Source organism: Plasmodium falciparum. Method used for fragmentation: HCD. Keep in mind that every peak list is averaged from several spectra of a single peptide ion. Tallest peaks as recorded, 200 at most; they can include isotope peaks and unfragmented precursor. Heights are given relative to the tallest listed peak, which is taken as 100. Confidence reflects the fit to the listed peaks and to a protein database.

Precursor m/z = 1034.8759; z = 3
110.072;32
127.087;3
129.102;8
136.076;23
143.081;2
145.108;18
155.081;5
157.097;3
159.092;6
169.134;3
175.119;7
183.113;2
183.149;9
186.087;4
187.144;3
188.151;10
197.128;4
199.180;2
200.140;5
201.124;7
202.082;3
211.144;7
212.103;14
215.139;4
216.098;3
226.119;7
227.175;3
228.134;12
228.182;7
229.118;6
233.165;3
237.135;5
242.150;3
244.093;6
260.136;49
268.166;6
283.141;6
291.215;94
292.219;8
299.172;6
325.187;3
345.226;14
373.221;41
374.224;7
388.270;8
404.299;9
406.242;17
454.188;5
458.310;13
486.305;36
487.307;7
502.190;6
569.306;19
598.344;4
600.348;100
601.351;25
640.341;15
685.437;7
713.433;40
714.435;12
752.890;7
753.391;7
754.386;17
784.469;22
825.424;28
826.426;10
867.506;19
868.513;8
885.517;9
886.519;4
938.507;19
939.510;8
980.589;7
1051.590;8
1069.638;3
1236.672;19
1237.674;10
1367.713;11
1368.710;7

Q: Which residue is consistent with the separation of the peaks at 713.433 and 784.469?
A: The difference is 71.036, which corresponds to alanine (A), residue mass 71.037.

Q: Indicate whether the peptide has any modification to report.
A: Yes, this peptide has an iTRAQ 4-plex tag on the N-terminus and an iTRAQ 4-plex tag on K26.

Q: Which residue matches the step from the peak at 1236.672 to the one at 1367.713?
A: Gap 131.041: methionine (M), residue mass 131.040.

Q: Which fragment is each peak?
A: 110.072: immonium H | 136.076: immonium Y | 145.108: cleaved tag | 186.087: GQ internal | 187.144: TI-CO internal | 197.128: TI-H2O internal | 199.180: IL-CO internal | 200.140: LN-CO internal | 202.082: SN internal | 215.139: TI internal | 227.175: IL internal | 228.134: LN internal | 237.135: VH internal | 242.150: QI internal | 260.136: b1 | 291.215: y1 | 292.219: y1 isotope | 299.172: NIA internal | 345.226: a2 | 373.221: b2 | 374.224: b2 isotope | 406.242: y2 | 454.188: HMGQ internal | 458.310: a3 | 486.305: b3 | 487.307: b3 isotope | 569.306: y3 | 600.348: b4 | 601.351: b4 isotope | 640.341: y4 | 685.437: a5 | 713.433: b5 | 714.435: b5 isotope | 752.890: y12^2+ | 753.391: y12^2+ isotope | 754.386: y5 | 784.469: b6 | 825.424: y6 | 826.426: y6 isotope | 867.506: b7-H2O | 868.513: b7-H2O isotope | 885.517: b7 | 886.519: b7 isotope | 938.507: y7 | 939.510: y7 isotope | 980.589: b8-H2O | 1051.590: y8 | 1069.638: b9 | 1236.672: y10 | 1237.674: y10 isotope | 1367.713: y11 | 1368.710: y11 isotope

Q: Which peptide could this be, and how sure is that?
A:
- [iTRAQ4plex]-DILNIATIASNNDVHMGQIIANAYDK[iTRAQ4plex] (0.99)

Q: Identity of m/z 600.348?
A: For m/z 600.348, the assignment is b4: the first 4 residues (DILN), charge 1+.

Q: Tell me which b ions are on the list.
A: b1, b2, b3, b4, b5, b6, b7 and b9.